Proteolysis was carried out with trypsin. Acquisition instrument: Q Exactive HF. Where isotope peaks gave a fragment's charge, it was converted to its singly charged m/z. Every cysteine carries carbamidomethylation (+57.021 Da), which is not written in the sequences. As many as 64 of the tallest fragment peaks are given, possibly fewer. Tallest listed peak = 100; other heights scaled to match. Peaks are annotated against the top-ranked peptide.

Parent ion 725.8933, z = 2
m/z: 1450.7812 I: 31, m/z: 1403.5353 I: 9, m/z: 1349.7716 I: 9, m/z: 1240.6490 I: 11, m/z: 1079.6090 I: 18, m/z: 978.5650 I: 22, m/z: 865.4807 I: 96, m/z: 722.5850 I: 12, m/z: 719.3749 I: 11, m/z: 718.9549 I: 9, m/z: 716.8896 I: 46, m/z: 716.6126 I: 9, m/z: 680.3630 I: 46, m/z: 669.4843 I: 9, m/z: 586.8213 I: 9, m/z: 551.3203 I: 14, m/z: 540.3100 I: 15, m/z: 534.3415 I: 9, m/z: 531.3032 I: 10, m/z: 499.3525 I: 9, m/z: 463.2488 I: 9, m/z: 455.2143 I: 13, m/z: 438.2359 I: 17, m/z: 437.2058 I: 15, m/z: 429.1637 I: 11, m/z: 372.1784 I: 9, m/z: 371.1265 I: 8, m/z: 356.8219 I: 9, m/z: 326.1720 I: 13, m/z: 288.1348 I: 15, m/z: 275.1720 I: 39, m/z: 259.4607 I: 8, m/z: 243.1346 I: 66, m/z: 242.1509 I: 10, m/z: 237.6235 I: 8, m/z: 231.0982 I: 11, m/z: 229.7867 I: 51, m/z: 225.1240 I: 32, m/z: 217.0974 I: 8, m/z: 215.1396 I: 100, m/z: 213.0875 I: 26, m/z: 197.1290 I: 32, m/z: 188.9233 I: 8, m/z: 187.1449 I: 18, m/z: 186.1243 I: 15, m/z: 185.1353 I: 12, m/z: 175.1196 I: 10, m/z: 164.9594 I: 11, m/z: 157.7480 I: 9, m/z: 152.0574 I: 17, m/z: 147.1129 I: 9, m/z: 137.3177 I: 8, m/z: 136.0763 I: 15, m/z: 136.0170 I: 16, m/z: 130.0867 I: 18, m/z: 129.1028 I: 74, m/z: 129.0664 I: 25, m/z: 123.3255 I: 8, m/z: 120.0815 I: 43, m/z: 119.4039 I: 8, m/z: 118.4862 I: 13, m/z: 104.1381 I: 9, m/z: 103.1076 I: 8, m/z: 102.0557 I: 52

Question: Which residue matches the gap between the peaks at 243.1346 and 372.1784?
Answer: The difference is 129.0438, which corresponds to glutamate (E), residue mass 129.0426.

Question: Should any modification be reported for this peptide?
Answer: The answer is no.

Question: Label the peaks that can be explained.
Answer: a1 102.0557; int. GA 129.0664; y1-H2O 129.1028; y1-NH3 130.0867; immonium Y 136.0763; y1 147.1129; int. GK 186.1243; int. ET-H2O 213.0875; a2 215.1396; b2-H2O 225.1240; int. ET 231.0982; b2 243.1346; y3 275.1720; b3 372.1784; y4 438.2359; b4-H2O 455.2143; y10-H2O++ 531.3032; y10++ 540.3100; y5 551.3203; y6 680.3630; precursor-H2O++ 716.8896; y8 865.4807; y9 978.5650; y10 1079.6090; precursor 1450.7812

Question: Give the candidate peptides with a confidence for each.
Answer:
#1 ELETLGKELYGAK	near certain, 99%

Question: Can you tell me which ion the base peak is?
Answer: Assignment for m/z 215.1396: a2, i.e. the first 2 residues (EL), charge 1+, minus CO.

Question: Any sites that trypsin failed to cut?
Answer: Count: 1. Location: after K7.